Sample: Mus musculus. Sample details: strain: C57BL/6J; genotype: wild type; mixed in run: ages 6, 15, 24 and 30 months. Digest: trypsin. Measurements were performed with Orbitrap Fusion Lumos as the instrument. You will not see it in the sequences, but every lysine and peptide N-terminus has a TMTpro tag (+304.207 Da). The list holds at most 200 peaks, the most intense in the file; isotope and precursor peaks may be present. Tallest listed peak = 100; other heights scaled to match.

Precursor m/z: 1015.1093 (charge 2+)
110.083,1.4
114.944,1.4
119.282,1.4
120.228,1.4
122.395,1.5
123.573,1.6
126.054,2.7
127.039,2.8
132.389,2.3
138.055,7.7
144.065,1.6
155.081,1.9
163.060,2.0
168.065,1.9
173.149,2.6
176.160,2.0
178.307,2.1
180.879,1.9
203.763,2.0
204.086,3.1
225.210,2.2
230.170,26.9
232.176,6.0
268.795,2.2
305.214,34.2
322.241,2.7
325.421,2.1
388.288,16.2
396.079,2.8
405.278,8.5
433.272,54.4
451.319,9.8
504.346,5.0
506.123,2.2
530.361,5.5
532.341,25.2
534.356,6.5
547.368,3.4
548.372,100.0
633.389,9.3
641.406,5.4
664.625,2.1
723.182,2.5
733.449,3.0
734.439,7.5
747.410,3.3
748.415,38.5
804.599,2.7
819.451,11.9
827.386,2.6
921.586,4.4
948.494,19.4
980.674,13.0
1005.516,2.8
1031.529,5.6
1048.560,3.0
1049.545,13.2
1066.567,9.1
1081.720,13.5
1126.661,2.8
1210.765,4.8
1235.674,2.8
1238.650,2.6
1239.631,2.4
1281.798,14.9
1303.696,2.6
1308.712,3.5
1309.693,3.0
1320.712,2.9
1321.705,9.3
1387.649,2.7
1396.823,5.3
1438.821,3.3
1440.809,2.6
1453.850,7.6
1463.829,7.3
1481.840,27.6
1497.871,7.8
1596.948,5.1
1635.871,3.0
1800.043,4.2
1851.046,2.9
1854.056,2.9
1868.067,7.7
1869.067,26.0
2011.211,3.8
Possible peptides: {"QVTDAETKPK": "99%"}
Mods: only the fixed ones; Theoretical neutral mass: 2028.2037 Da; Cleavages seen: 9 of 9; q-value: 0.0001; Protein match: Mitotic checkpoint protein BUB3 (Bub3, Q9WVA3); Residues: 315-324; Measured neutral mass: 2028.204 Da
Fragment ions:
  451.319 y1 +K
  548.372 y2 +P
  980.674 y3 +K
  1081.720 y4 +T
  1210.765 y5 +E
  1281.798 y6 +A
  641.406 y6 2+
  1396.823 y7 +D
  1497.871 y8 +T
  1596.948 y9 +V
  433.272 b1 +Q
  532.341 b2 +V
  633.389 b3 +T
  748.415 b4 +D
  819.451 b5 +A
  948.494 b6 +E
  1049.545 b7 +T
  1481.840 b8 +K
  530.361 y2-H2O
  1031.529 b7-H2O
  1463.829 b8-H2O
  405.278 a1
  504.346 a2
  1453.850 a8
  534.356 internal TK
  734.439 internal AETK
  305.214 cleaved tag